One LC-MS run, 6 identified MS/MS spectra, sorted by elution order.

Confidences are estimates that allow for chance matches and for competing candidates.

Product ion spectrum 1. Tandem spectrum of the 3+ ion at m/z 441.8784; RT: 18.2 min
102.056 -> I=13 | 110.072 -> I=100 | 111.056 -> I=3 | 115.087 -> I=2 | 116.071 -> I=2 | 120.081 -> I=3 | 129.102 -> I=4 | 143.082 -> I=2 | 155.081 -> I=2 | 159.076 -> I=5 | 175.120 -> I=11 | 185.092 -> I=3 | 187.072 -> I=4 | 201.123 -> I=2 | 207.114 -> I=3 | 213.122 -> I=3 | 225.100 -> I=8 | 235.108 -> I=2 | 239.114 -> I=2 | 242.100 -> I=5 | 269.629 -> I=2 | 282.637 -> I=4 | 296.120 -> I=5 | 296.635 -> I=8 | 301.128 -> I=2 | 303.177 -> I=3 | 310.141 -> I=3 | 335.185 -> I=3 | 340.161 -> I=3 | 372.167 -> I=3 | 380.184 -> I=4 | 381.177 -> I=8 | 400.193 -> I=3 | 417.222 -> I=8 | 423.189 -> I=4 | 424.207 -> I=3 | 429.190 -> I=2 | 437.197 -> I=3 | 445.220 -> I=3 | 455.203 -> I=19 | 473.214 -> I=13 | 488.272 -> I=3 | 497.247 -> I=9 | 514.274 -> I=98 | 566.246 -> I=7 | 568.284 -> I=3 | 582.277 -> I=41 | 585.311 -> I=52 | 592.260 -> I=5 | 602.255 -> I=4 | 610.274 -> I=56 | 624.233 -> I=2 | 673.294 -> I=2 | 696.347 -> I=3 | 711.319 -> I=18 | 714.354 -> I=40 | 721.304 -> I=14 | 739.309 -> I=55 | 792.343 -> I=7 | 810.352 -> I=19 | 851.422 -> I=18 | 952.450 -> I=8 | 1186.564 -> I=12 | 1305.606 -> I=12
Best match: HSFTHEAPNQR
Probability: 0.99
Other possibilities: none found
Fragment matches: 110.07 -> imm H, 514.27 -> y4, 610.27 -> b5, 739.31 -> b6, 585.31 -> y5, 582.28 -> a5, 714.35 -> y6, 810.35 -> b7, 455.20 -> b4-H2O, 851.42 -> y7, 711.32 -> a6, 721.30 -> b6-H2O, 102.06 -> imm E, 473.21 -> b4, 1186.56 -> y10, 175.12 -> y1, 497.25 -> y4-NH3, 417.22 -> y3, 225.10 -> b2, 296.64 -> b5-H2O++, 952.45 -> y8, 566.25 -> b10-H2O++, 792.34 -> b7-H2O, 592.26 -> b5-H2O, 696.35 -> y6-H2O, 340.16 -> int. PNQ, 303.18 -> y2, 400.19 -> y3-NH3, 372.17 -> b3, 207.11 -> int. SF-CO, 120.08 -> imm F, 568.28 -> y5-NH3, 445.22 -> a4, 239.11 -> int. TH, 235.11 -> int. SF

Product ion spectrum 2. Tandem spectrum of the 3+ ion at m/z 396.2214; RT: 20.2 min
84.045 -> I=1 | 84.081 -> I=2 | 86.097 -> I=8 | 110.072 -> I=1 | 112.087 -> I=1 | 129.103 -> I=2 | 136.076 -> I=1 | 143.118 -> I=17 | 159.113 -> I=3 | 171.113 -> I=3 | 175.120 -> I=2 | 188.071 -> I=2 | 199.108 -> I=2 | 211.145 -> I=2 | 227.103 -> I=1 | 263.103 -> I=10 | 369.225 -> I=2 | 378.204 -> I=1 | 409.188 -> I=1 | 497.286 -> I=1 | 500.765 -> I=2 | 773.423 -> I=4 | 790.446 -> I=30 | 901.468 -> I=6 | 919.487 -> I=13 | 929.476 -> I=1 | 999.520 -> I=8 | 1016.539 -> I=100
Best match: GLPEHRQPPR
Probability: 0.99
Other possibilities: none found
Fragment matches: 1016.54 -> y8, 790.45 -> y6, 143.12 -> a2, 919.49 -> y7, 86.10 -> imm L/I, 999.52 -> y8-NH3, 773.42 -> y6-NH3, 171.11 -> b2, 175.12 -> y1, 211.15 -> int. LP, 369.23 -> y3, 199.11 -> int. PE-CO, 110.07 -> imm H, 497.29 -> y4, 227.10 -> int. PE, 112.09 -> imm R-NH3, 84.05 -> imm E-H2O

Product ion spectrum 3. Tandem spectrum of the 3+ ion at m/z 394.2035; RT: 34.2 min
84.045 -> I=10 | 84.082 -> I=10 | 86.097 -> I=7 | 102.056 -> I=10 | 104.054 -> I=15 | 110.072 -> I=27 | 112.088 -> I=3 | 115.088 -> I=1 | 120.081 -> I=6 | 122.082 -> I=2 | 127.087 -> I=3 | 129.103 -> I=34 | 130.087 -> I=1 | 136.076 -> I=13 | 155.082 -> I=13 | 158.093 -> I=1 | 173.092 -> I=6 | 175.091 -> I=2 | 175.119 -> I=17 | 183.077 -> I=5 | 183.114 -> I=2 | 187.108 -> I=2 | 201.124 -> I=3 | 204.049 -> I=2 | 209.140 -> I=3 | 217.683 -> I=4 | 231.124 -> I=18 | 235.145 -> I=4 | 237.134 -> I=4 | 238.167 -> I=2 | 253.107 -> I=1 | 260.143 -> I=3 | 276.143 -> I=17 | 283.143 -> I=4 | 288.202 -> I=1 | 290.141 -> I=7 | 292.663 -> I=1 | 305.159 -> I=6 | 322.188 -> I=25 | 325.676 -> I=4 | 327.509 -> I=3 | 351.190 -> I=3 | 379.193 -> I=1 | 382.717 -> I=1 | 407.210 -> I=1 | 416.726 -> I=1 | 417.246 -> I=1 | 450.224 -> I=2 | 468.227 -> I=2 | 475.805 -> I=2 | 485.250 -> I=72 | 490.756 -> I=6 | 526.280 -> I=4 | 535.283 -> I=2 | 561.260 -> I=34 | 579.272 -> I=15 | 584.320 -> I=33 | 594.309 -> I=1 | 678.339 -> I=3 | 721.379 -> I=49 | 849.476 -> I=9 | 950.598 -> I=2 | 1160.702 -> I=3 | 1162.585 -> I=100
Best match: EAMKHVYFR
Probability: 0.99
Other possibilities: none found
Fragment matches: 485.25 -> y3, 721.38 -> y5, 584.32 -> y4, 110.07 -> imm H, 322.19 -> y2, 175.12 -> y1, 579.27 -> b5-H2O, 104.05 -> imm M, 136.08 -> imm Y, 84.08 -> imm K-NH3, 84.05 -> imm E-H2O, 102.06 -> a1, 849.48 -> y6, 290.14 -> b5-H2O++, 305.16 -> y2-NH3, 120.08 -> imm F, 173.09 -> a2, 490.76 -> y7++, 183.08 -> b2-H2O, 526.28 -> y8++, 237.13 -> int. HV, 112.09 -> imm R-NH3, 351.19 -> y8+++, 260.14 -> int. MK, 209.14 -> int. HV-CO, 678.34 -> b6-H2O, 327.51 -> y7+++, 468.23 -> y3-NH3, 158.09 -> y1-NH3, 292.66 -> y4++, 416.73 -> y6-NH3++

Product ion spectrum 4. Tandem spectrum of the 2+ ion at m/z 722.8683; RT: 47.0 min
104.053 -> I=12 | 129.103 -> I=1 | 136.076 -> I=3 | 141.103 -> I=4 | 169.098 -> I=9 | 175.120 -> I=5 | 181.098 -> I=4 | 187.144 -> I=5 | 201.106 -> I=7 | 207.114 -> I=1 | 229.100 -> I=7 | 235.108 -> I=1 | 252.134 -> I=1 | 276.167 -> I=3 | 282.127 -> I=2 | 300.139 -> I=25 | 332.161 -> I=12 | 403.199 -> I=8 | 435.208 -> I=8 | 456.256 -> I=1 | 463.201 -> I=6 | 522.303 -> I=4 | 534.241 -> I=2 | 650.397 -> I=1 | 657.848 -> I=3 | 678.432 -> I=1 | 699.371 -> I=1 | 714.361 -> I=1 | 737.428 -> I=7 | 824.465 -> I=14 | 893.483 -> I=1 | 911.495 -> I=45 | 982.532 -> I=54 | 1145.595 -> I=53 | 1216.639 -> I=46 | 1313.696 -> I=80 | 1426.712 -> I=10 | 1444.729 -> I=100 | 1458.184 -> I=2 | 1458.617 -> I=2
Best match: MPAYASSSKFVTR
Probability: 0.99
Other possibilities: none found
Fragment matches: 1444.73 -> prec, 1313.70 -> y12, 982.53 -> y9, 1145.60 -> y10, 1216.64 -> y11, 911.50 -> y8, 300.14 -> b3, 824.47 -> y7, 104.05 -> imm M, 332.16 -> int. PAY, 169.10 -> int. PA, 435.21 -> a4, 403.20 -> int. PAYA, 201.11 -> a2, 737.43 -> y6, 229.10 -> b2, 463.20 -> b4, 175.12 -> y1, 522.30 -> y4, 141.10 -> int. PA-CO, 136.08 -> imm Y, 276.17 -> y2, 282.13 -> b3-H2O, 534.24 -> b5, 235.11 -> int. AY, 893.48 -> y8-H2O, 650.40 -> y5, 456.26 -> y8++, 714.36 -> prec-NH3++, 207.11 -> int. AY-CO

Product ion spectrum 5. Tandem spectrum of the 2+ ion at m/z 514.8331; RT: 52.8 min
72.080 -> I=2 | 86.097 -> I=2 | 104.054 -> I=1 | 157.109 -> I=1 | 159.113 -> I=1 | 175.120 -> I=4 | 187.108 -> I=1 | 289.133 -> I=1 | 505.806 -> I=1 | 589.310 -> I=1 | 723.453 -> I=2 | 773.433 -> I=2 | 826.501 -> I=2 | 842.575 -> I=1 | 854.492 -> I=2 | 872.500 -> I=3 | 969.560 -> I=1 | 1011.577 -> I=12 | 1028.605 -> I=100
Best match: SVVTVLRVR
Probability: 0.90
Other possibilities: none found
Fragment matches: 175.12 -> y1, 86.10 -> imm L/I, 72.08 -> imm V, 159.11 -> a2, 187.11 -> b2, 157.11 -> y1-H2O
Looks chimeric with: RVALPSVMR/2 at m/z 514.81, with 589.31 -> y5, 723.45 -> b7, 773.43 -> y7, 854.49 -> b8, 872.50 -> y8

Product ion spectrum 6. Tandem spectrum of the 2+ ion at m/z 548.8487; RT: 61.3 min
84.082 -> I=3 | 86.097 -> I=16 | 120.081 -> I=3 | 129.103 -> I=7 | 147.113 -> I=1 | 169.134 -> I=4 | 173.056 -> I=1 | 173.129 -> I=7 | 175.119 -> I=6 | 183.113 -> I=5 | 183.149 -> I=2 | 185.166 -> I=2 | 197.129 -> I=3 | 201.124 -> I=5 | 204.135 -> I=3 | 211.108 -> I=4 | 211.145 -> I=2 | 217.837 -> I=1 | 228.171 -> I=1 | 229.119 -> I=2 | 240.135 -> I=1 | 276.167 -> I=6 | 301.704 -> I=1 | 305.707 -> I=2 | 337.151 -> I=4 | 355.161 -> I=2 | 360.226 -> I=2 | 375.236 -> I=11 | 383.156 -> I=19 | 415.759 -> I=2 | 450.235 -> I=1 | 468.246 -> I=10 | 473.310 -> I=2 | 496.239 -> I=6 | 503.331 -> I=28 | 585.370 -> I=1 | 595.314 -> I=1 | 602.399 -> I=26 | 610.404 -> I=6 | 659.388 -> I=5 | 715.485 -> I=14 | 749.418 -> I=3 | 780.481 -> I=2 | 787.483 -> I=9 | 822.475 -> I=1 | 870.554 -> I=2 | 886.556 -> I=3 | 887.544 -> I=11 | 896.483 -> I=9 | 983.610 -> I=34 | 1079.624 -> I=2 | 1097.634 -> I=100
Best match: IPVKWIGVGK
Probability: 0.99
Other possibilities: none found
Fragment matches: 983.61 -> y9, 86.10 -> imm L/I, 787.48 -> y7, 129.10 -> y1-H2O, 659.39 -> y6, 886.56 -> y8, 204.14 -> y2, 84.08 -> imm K-NH3, 183.15 -> a2, 211.15 -> b2, 360.23 -> y4, 473.31 -> y5, 147.11 -> y1

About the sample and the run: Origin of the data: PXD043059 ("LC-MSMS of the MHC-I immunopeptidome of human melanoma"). Sample: Homo sapiens. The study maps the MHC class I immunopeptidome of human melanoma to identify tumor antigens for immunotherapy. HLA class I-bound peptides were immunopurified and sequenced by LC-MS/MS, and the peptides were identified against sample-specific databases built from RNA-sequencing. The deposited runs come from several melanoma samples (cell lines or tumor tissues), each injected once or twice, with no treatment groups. Sample conditions: extract: MHC class I immunoprecipitated peptides. Keep in mind that nobody digested this sample with a protease before measuring it. Acquired on orbitrap.